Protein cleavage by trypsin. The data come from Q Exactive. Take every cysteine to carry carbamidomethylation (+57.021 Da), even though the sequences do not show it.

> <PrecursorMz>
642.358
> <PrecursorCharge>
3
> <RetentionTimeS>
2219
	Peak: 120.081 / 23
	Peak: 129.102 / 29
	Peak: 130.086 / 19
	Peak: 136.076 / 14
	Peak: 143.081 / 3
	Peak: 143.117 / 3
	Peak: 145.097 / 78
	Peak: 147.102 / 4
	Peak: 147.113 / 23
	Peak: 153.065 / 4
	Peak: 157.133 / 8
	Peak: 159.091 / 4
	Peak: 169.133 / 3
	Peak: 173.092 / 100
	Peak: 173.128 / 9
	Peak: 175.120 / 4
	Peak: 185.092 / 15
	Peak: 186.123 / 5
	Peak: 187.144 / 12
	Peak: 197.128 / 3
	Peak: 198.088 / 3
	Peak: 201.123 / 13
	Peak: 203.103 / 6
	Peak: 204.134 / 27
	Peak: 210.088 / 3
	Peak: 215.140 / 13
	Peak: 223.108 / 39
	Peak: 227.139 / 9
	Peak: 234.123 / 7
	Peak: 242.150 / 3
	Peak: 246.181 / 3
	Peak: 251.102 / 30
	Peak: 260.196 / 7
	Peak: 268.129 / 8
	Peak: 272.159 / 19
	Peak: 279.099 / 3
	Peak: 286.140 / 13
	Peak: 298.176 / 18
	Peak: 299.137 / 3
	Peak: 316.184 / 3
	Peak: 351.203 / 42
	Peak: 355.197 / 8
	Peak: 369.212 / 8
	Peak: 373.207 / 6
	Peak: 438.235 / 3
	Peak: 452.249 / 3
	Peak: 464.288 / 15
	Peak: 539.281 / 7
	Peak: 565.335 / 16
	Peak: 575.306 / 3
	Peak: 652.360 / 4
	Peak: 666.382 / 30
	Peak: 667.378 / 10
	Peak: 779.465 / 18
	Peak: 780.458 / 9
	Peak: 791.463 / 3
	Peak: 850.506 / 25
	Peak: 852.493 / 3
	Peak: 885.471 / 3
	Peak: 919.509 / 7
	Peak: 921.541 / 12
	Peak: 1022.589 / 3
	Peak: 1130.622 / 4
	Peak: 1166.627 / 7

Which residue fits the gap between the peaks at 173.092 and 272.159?
The residue matching the gap of 99.067 is valine (V), residue mass 99.068.

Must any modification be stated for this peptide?
The answer is no.

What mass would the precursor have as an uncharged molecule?
1924.052 Da, the result of (m/z minus 1.00728) times 3.

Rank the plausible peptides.
TAVTTTLAGSTAALTTLFGK - confident, 99%

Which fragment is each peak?
173.092 → b2
145.097 → a2
351.203 → y3
666.382 → y6
129.102 → y1-H2O
204.134 → y2
850.506 → y8
147.113 → y1
120.081 → immonium F
272.159 → b3
130.086 → y1-NH3
298.176 → TTL-H2O internal
779.465 → y7
565.335 → y5
464.288 → y4
185.092 → TT-H2O internal
201.123 → VT internal
215.140 → TL internal
921.541 → y9
187.144 → TL-CO internal
667.378 → y14-NH3 2+
173.128 → VT-CO internal
355.197 → b4-H2O
373.207 → b4
203.103 → TT internal
186.123 → y2-H2O
197.128 → TL-H2O internal
143.081 → AA internal
1022.589 → y10
885.471 → b10-H2O
316.184 → TTL internal
575.306 → b6
242.150 → LAG internal

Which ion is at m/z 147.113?
That peak, m/z 147.113, is y1: the last residue (K), charge 1+.

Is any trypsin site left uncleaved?
None.

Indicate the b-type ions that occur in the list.
b2, b3, b4 and b6.